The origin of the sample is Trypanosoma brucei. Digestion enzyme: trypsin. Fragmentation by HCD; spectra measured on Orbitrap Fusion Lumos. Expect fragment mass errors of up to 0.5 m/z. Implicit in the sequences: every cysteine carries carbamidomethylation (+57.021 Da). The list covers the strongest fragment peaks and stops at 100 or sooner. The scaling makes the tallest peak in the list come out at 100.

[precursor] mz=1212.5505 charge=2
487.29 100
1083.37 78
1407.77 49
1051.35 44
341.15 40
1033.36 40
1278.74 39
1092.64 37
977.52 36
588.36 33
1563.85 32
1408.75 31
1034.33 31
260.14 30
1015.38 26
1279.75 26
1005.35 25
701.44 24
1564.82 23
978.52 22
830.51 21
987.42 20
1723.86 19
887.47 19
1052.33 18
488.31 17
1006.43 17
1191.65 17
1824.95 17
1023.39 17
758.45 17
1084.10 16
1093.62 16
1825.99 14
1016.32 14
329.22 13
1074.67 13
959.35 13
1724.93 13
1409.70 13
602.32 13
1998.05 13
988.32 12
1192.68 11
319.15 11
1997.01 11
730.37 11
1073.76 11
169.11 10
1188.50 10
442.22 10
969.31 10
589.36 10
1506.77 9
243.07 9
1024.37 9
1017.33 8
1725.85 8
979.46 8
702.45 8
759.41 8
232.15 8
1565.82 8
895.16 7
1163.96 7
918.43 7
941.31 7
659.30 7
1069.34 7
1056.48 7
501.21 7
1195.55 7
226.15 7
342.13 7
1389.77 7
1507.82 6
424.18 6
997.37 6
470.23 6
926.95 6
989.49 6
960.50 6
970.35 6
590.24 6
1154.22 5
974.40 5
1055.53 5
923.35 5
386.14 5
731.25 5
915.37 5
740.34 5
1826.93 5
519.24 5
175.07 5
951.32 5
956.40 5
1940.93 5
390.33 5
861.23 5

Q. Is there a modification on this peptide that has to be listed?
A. No, none to report.

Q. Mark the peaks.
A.
487.29 y5+
1083.37 y21++
1407.77 y13+
1278.74 y12+
1092.64 y10+
977.52 y9+
588.36 y6+
1563.85 y15+
1408.75 y13+ isotope
260.14 b2+
1279.75 y12+ isotope
701.44 y7+ or b7+
1564.82 y15+ isotope
978.52 y9+ isotope
830.51 y8+
1723.86 y16+
488.31 y5+ isotope
1191.65 y11+
1824.95 y17+
1093.62 y10+ isotope
1825.99 y17+ isotope
329.22 a3+
1724.93 y16+ isotope
1998.05 y19+ isotope
1192.68 y11+ isotope
319.15 y3+
1997.01 y19+
589.36 y6+ isotope
1506.77 y14+
232.15 a2+
918.43 b9+
1389.77 y13-H2O+
1507.82 y14+ isotope
470.23 y5-NH3+
1154.22 y22-H2O++
175.07 y1+
390.33 y4+

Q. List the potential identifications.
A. VCPAGDTCGVESVDFELTPAGSR
How sure: firm, 99%